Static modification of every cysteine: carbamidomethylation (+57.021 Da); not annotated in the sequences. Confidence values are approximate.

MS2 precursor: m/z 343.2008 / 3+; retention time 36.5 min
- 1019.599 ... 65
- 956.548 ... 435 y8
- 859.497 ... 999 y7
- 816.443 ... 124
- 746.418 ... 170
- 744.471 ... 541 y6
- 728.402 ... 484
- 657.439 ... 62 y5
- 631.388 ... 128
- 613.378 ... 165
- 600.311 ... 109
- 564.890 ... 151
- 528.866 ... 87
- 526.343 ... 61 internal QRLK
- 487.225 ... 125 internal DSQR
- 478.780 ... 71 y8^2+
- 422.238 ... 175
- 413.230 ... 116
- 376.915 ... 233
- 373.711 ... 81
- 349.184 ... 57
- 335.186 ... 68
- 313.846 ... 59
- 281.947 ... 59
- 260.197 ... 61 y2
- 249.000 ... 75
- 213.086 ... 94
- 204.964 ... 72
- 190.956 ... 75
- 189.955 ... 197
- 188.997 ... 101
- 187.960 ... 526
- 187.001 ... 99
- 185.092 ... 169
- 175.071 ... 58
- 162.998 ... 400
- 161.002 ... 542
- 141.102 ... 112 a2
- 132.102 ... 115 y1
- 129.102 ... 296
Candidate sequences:
1) APDSQRLKL 99%
Mods: none; Monoisotopic mass: 1026.5822 Da; Mass error: -1.6 ppm; Share of listed intensity explained: 34%; Backbone bonds with an ion: 6 of 8; Species: Homo sapiens; Neutral mass: 1026.581 Da

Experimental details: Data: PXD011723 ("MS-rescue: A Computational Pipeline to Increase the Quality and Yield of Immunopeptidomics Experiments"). The sample analysed here came from Homo sapiens. Proteolytic digestion was not part of the sample preparation. Instrument = Orbitrap Fusion Lumos.